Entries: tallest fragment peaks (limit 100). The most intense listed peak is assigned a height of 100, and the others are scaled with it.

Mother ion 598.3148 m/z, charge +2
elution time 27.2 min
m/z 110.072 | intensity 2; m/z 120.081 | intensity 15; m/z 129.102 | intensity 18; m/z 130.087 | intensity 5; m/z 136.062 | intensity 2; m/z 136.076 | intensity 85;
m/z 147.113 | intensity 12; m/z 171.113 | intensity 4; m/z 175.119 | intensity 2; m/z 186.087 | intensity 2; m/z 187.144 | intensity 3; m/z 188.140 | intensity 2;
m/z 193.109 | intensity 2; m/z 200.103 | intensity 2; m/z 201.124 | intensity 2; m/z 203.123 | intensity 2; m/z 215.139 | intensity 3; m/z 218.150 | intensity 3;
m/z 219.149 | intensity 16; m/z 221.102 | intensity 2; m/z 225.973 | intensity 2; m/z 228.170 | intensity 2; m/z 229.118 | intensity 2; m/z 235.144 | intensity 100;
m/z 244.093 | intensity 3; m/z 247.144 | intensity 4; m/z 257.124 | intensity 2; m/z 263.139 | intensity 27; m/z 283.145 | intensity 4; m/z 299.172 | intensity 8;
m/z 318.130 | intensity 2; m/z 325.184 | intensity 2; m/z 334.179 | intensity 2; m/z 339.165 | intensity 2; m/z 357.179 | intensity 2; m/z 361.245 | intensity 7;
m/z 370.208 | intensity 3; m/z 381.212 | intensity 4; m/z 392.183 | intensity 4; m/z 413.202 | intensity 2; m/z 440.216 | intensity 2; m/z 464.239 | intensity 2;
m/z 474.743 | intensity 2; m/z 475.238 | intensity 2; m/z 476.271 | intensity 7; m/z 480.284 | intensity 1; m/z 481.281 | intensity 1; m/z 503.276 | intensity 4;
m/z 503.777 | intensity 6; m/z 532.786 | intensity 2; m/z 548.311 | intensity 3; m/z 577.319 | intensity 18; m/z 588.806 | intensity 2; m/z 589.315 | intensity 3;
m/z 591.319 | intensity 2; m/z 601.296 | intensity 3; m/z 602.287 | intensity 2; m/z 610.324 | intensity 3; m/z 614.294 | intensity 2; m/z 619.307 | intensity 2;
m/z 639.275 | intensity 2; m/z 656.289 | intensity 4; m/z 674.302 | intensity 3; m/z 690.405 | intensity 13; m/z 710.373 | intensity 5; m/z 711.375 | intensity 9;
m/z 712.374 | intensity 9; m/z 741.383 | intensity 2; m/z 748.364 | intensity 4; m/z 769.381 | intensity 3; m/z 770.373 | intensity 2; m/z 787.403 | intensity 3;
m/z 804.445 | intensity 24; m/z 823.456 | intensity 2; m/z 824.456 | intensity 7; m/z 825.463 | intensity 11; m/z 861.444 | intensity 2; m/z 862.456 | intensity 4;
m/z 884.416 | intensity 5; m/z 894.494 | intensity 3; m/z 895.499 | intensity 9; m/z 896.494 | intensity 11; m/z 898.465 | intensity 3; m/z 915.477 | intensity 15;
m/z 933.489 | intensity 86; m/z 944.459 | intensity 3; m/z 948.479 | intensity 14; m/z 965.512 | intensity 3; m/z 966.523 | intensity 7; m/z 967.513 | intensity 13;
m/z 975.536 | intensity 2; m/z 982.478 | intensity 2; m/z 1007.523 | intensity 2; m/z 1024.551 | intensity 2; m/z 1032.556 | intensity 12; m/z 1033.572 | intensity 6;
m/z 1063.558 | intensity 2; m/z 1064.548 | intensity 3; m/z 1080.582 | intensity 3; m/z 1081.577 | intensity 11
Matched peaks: 147.11 y1, 361.25 y3, 476.27 y4, 577.32 y5, 690.41 y6, 804.45 y7, 933.49 y8, 1032.56 y9, 263.14 b2, 392.18 b3, 619.31 b5, 129.10 y1-H2O, 130.09 y1-NH3, 915.48 y8-H2O, 601.30 b5-H2O, 602.29 b5-NH3, 235.14 a2, 187.14 internal LT-CO, 201.12 internal VE-CO, 215.14 internal LT, 229.12 internal VE, 244.09 internal EN, 318.13 internal TDT, 339.17 internal ENL-H2O, 357.18 internal ENL, 136.08 imm Y
Rank 1: YVENLTDTIK
ID confidence: 0.99
Chemical formula: C53H86N12O19; Theoretical neutral mass: 1194.6132 Da; Precursor mass error: +1.5 ppm; Observed mass: 1194.615 Da; Stretches of unproven order: T8-I9

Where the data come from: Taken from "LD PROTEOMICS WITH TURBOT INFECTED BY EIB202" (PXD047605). In terms of species, the sample is from Scophthalmus maximus. The peptides come from proteins digested with trypsin. Mass spectrometer: Q Exactive HF. Fragmentation method: HCD.